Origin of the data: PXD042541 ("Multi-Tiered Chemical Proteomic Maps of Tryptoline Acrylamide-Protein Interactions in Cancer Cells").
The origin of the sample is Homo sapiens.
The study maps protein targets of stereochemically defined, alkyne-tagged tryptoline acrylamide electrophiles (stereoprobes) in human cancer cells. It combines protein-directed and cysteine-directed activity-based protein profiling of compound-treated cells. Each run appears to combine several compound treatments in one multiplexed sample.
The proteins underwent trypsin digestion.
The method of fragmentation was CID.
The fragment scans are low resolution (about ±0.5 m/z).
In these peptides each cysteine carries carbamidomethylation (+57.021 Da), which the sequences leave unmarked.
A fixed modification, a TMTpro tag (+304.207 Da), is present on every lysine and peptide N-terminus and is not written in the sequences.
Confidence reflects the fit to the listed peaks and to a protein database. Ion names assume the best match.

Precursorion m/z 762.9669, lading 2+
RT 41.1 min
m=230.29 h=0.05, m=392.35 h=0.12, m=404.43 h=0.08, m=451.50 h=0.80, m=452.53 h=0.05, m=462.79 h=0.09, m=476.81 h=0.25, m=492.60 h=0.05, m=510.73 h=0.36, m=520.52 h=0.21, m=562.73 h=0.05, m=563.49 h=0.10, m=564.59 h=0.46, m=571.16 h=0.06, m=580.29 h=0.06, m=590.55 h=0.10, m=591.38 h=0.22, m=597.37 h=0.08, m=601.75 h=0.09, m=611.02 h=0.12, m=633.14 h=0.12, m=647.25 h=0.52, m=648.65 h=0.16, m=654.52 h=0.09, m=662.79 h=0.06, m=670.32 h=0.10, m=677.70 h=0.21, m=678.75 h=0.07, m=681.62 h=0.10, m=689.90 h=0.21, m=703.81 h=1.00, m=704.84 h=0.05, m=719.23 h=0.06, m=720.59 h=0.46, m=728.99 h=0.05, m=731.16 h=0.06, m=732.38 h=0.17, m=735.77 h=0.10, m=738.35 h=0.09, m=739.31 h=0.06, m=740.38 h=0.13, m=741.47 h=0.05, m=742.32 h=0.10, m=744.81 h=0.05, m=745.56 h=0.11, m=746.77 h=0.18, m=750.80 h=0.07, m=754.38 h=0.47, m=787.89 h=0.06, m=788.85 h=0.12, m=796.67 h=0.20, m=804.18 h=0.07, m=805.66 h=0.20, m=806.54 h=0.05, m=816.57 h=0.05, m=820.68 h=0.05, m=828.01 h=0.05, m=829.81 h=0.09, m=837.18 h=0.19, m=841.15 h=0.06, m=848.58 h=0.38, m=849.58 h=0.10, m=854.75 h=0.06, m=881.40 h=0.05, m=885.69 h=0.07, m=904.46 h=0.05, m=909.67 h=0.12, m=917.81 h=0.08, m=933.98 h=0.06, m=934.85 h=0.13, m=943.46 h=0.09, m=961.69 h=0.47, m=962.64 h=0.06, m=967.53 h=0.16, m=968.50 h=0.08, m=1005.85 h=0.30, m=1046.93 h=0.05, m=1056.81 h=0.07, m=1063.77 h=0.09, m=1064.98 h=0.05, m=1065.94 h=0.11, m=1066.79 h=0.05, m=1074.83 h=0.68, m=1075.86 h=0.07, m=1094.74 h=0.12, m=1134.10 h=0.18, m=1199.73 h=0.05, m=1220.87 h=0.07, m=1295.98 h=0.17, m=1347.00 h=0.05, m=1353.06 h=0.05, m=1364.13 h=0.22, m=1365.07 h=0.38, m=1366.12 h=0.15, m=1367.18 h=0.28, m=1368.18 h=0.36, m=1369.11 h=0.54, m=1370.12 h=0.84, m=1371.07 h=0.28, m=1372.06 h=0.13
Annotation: 392.35 b1, 451.50 y1, 452.53 y1 iso1, 492.60 a2, 520.52 b2, 563.49 a3, 564.59 y2, 591.38 b3, 677.70 y3, 678.75 y3 iso1, 720.59 b4, 754.38 precursor-18(2+), 805.66 y4, 806.54 y4 iso1, 820.68 a5, 848.58 b5, 849.58 b5 iso1, 917.81 y5-17, 934.85 y5, 961.69 b6, 962.64 b6 iso1, 1005.85 y6, 1056.81 b7-18, 1074.83 b7, 1075.86 b7 iso1
Ranked matches: {"SQAEQLLK": "99%"}
Modifications: only the fixed ones | Elemental formula: C55[13C]14H119N13[15N]4O20 | Calculated monoisotopic mass: 1523.9168 Da | Intensity explained: 35% | Bond coverage: 7 of 7 | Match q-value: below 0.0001 | Protein's organism: Homo sapiens | Measured neutral mass: 1523.919 Da | Residues whose order the peaks leave open: none